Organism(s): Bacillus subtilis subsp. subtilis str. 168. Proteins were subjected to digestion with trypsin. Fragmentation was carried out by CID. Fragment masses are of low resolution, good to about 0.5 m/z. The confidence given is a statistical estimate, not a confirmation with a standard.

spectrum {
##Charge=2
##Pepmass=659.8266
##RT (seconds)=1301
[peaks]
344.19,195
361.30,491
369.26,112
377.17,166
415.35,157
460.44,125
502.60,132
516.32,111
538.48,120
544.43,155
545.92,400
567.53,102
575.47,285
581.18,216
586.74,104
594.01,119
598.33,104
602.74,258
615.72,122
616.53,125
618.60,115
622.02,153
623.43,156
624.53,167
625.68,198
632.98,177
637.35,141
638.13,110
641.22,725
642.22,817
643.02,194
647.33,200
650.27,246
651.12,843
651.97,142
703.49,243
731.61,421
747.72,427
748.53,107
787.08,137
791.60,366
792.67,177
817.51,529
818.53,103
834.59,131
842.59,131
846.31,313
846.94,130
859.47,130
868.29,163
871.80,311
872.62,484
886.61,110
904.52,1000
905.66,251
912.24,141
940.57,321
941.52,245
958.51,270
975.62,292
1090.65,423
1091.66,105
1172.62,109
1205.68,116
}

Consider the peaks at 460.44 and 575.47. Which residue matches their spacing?
The residue matching the gap of 115.03 is aspartate (D), residue mass 115.03.

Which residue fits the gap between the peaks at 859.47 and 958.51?
Subtraction gives 99.04, which matches the residue mass of valine (V) (99.07).

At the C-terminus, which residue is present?
Lysine, i.e. K.

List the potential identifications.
{"IDDASNQDVTIK": "99%"}

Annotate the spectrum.
344.19 (b3), 361.30 (y3), 415.35 (b4), 460.44 (y4), 545.92 (y10++), 575.47 (y5), 598.33 (b6-H2O), 651.12 (prec-H2O++), 703.49 (y6), 817.51 (y7), 818.53 (y7 13C), 859.47 (b8), 904.52 (y8), 905.66 (y8 13C), 958.51 (b9), 975.62 (y9), 1090.65 (y10), 1091.66 (y10 13C), 1172.62 (b11), 1205.68 (y11)

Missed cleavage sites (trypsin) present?
None.

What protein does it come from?
Uncharacterized ABC transporter substrate-binding lipoprotein YvrC (yvrC, O34805), residues 43 to 54.

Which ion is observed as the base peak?
m/z 904.52 is y8: the last 8 residues (SNQDVTIK), charge 1+.